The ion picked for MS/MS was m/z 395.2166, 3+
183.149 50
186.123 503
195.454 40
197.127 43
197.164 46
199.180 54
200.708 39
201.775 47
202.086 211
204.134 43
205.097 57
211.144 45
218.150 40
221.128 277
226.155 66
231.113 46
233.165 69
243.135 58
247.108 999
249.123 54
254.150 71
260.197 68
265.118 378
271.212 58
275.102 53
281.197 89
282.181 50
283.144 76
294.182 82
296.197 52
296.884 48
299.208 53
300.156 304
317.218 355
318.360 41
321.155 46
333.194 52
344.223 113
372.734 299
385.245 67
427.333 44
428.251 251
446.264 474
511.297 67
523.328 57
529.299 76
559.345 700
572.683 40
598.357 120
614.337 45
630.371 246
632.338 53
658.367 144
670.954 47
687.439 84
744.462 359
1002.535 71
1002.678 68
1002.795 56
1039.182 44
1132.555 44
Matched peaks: 260.197 = y2, 317.218 = y3, 446.264 = y4, 559.345 = y5, 687.439 = y6, 344.223 = y6(2+), 744.462 = y7, 372.734 = y7(2+), 299.208 = y3-H2O, 428.251 = y4-H2O, 275.102 = b2-H2O, 265.118 = a2, 300.156 = int(IEG), 333.194 = int(FGK)
Best candidate: EYFGKIEGLK
Match confidence: 99%
Precursor mass error: -0.4 ppm
Intensity explained: 43%
Cleavages seen: 6 of 9
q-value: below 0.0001
Taxon: Chlorobaculum tepidum
Neutral mass: 1182.628 Da

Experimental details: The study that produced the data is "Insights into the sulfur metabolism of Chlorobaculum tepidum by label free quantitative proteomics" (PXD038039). Sample organism: Chlorobaculum tepidum TLS. Sample details: material: whole cell lysate; time: 40 hours post incubation. The peptides result from digestion with trypsin. Fragmented by HCD.